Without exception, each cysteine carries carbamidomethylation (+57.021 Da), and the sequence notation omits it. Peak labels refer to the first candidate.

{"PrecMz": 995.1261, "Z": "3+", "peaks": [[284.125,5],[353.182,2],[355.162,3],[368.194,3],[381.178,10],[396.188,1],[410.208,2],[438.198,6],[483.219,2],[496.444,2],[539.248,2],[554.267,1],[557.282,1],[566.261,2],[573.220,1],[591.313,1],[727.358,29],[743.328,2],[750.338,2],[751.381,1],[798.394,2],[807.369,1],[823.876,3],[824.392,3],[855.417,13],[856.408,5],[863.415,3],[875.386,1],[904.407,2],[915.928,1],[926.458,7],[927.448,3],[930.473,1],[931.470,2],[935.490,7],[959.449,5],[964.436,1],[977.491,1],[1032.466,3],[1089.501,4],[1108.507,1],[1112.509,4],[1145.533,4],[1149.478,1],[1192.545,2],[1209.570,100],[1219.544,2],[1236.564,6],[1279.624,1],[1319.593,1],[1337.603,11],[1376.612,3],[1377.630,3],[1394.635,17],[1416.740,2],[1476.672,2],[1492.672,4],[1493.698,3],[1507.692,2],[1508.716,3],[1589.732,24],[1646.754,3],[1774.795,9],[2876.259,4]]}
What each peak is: y5 = 557.282, y7 +P(+15.99)G = 727.358, y8 +A = 798.394, y9 +G = 855.417, y10 +A = 926.458, y12 +GE = 1112.509, y13 +P = 1209.570, y16 +PGE = 1492.672, y17 +P = 1589.732, y18 +G = 1646.754, y18^2+ = 823.876, b5 = 396.188, b7 +P(+15.99)G = 566.261, b9 +PS = 750.338, b10 +G = 807.369, b11 +P = 904.407, b12 +Q = 1032.466, b13 +G = 1089.501, b14 +F = 1236.564, b15 +T = 1337.603, b16 +G = 1394.635, b20 = 1774.795, y13-NH3 = 1192.545, y24-H2O^2+ = 1108.507, b14-NH3 = 1219.544, b15-H2O = 1319.593, b16-H2O = 1376.612, b16-NH3 = 1377.630, a5 = 368.194, internal-PGE = 284.125, internal-TGPP = 353.182, internal-P(+15.99)GPS = 355.162, internal-P(+15.99)GPP(+15.99) = 381.178, internal-P(+15.99)GPP(+15.99)G = 438.198, internal-PGEAGA = 483.219
Peptide: GAP(+15.99)GPP(+15.99)GPSGPQGFTGPPGEPGEAGAP(+15.99)GPMGPR
Confidence: 0.65
Neutral mass: 2982.356 Da

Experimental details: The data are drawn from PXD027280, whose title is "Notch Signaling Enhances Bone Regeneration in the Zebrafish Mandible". Sampled organism(s): Danio rerio. The protease used was trypsin. The mass spectrometer used for acquisition was Q Exactive HF. Multiply charged fragments may be listed at their singly charged m/z, since the data were charge-deconvoluted.